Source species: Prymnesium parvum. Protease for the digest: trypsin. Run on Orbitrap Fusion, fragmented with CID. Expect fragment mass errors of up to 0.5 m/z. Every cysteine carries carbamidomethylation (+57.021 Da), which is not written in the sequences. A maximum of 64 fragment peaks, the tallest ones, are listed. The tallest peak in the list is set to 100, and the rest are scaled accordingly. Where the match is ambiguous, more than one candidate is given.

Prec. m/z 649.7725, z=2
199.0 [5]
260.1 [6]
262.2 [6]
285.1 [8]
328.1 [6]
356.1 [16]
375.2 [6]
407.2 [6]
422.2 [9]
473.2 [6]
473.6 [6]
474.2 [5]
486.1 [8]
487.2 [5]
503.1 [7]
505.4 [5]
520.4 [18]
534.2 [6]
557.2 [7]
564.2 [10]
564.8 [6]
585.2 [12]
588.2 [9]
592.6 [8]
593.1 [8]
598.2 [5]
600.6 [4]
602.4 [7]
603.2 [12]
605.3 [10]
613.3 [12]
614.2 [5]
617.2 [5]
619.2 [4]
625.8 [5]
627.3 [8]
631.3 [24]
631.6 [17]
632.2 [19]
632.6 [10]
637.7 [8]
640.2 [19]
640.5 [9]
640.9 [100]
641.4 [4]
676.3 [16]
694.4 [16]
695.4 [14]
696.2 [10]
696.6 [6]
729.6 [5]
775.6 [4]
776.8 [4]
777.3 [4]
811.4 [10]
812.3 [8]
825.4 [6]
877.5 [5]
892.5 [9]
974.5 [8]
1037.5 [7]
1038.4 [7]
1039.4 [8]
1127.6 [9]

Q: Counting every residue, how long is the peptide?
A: 12 residues.

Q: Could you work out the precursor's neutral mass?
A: It is 1297.530 Da, since (m/z − 1.00728) × 2 gives that value.

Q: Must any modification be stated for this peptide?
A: Modifications to report: none.

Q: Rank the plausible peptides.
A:
- QMFSEGNGGESR 98%

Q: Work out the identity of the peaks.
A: {"precursor-H2O++": 640.9, "y10++": 520.4, "y7": 676.3, "b5-H2O": 605.3, "y9": 892.5, "y10": 1039.4, "b10": 1037.5, "y2": 262.2, "b3": 407.2, "b2": 260.1, "y5": 505.4, "y6": 619.2, "b7-NH3": 777.3}

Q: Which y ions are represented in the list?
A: y2, y5, y6, y7, y9 and y10.

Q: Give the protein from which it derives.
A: Uncharacterized protein (AB1Y20_023535, A0AB34JGN1), residues 181 to 192.